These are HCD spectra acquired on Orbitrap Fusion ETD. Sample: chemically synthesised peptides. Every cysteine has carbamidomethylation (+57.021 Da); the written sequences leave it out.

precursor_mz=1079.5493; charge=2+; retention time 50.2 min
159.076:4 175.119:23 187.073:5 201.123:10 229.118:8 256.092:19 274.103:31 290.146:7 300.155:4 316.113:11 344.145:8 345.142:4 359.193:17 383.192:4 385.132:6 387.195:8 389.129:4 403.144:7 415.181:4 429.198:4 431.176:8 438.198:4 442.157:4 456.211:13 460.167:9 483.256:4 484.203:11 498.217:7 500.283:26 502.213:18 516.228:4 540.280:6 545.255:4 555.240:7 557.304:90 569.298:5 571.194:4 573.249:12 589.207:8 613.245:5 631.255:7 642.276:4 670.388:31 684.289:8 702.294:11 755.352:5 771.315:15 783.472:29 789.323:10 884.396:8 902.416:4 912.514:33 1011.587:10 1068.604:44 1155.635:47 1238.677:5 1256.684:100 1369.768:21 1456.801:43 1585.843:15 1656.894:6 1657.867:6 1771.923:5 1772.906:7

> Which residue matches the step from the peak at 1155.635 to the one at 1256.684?
A difference of 101.049 is observed; it matches threonine (T), residue mass 101.048.

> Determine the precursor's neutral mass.
(m/z − 1.00728) × 2 = 2157.084 Da.

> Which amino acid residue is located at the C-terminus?
It is arginine (R).

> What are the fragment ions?
y1: 175.12
y2: 290.15
y4: 500.28
y5: 557.30
y6: 670.39
y7: 783.47
y8: 912.51
y9: 1011.59
y10: 1068.60
y11: 1155.64
y12: 1256.68
y13: 1369.77
y14: 1456.80
y15: 1585.84
y16: 1656.89
b2: 159.08
b3: 274.10
b5: 502.21
b6: 573.25
b7: 702.29
b8: 789.32
b9: 902.42
y4-NH3: 483.26
y5-NH3: 540.28
y12-H2O: 1238.68
b3-H2O: 256.09
b5-H2O: 484.20
b6-H2O: 555.24
b7-H2O: 684.29
b8-H2O: 771.32
b9-H2O: 884.40
a6: 545.26
int. DA: 187.07
int. SI: 201.12
int. DI: 229.12
int. IDA: 300.16
int. DAE: 316.11
int. DID: 344.15
int. ITSG: 359.19
int. GPLD: 383.19
int. DAES: 403.14
int. DIDA: 415.18
int. IDAE: 429.20
int. SDID: 431.18
int. DID 13C: 345.14

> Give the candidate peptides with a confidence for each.
ASDIDAESITSGVELLGPLDR (0.99)

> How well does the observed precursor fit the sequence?
A theoretical m/z of 1079.5473 puts the error at +1.8 ppm.

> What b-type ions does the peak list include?
b2, b3, b5, b6, b7, b8 and b9.